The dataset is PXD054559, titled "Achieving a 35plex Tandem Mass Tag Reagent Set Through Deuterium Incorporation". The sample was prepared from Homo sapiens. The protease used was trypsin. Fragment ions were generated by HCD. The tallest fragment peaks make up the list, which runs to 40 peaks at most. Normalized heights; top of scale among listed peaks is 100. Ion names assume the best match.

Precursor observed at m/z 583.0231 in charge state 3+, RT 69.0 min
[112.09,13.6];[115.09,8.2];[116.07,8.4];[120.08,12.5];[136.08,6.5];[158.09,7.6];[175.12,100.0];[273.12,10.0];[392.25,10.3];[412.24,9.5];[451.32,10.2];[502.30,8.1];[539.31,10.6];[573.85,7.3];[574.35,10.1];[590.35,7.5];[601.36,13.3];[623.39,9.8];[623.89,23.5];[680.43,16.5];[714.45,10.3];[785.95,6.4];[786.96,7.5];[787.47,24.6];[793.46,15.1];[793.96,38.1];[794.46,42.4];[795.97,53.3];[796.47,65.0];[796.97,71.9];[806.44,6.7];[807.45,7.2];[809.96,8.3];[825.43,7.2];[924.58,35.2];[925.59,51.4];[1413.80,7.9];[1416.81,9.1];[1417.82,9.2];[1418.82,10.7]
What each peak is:
ion	m/z
y1	175.12
y4	502.30
y5	601.36
y6	714.45
y8	924.58
b1	392.25
b2	539.31
b4++	412.24
b7++	573.85
b8++	623.39
y1-NH3	158.09
y2-NH3	273.12
b4-NH3	806.44
imm R-NH3	112.09
imm F	120.08
b7++ isotope	574.35
Putative IDs:
1) (tmtpro)-SFQRPLLVLVDR - 99%
Modified residues: a TMTpro tag on the N-terminus; Formula: C74[13C]7H136N20[15N]2O20; Matched intensity: 35%; Backbone bonds with an ion: 7 of 11; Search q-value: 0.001; Organism: Homo sapiens; Cleavage: one end was not made by the enzyme; Order not shown by the fragments: Q3-R4, P5-L6, L9-D11